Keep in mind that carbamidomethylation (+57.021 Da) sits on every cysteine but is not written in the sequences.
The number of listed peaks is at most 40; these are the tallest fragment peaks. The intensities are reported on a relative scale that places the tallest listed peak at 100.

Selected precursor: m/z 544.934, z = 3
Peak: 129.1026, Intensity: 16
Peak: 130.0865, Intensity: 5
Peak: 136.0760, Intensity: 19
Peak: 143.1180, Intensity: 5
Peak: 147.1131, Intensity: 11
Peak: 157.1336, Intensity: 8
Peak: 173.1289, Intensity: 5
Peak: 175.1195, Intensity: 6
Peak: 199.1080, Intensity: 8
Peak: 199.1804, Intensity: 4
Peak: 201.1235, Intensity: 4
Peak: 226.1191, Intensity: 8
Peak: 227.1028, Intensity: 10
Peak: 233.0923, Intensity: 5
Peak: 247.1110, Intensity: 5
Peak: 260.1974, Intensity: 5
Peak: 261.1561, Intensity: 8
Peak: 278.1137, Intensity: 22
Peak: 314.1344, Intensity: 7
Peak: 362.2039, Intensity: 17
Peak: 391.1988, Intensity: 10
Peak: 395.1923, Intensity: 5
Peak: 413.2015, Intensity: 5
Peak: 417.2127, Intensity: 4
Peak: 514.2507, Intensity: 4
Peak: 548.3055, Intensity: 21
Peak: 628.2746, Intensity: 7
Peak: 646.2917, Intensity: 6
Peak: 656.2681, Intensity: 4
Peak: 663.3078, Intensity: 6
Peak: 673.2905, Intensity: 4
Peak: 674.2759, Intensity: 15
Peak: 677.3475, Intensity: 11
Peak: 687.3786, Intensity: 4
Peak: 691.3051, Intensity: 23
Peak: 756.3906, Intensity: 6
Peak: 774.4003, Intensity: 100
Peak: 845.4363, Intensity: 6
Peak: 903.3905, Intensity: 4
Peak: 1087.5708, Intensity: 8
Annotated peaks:
147.11 y1 +K
261.16 y2 +N
362.20 y3 +T
548.31 y5 +SV
677.35 y6 +E
774.40 y7 +P
845.44 y8 +A
278.11 b2 +YN
391.20 b3 +L
691.31 b7
129.10 y1-18
130.09 y1-17
756.39 y7-18
673.29 b7-18
674.28 b7-17
663.31 a7
173.13 internal-VT-28
199.11 internal-PE-28
201.12 internal-VT
226.12 internal-GPA
227.10 internal-PE
314.13 internal-PES
395.19 internal-PAPE
413.20 internal-PESV
514.25 internal-PESVT
136.08 imm(Y)
Candidate peptides: {"YNLAN[Deamidated]GGPAPESVTNK": 0.95}
PTMs: deamidation on N5; Molecular formula: C70H109N19O26; Calculated monoisotopic mass: 1631.7791 Da; Matched intensity: 83%; Cleavages seen: 10 of 15; Source protein: Phosphoglucomutase (SMACR_04221, A0A8S8ZTC5); Residues: 128-143; Stretches of unproven order: Y1-N2, A4-G7, S12-V13

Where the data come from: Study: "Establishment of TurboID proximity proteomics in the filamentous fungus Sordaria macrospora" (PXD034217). Source organism: Sordaria macrospora. Experimental condition: material: mycelium; medium: Sordaria Westergaard's medium with 50 nM biotin and 40 mg/L arginine; time: 4 days growth; treatment: biotin boost 10 µM, 30 min; extract: biotin affinity purification (Strep-Tactin). Digested with trypsin. MS instrument: Q Exactive HF. Charge deconvolution was applied to those fragments whose charge was readable.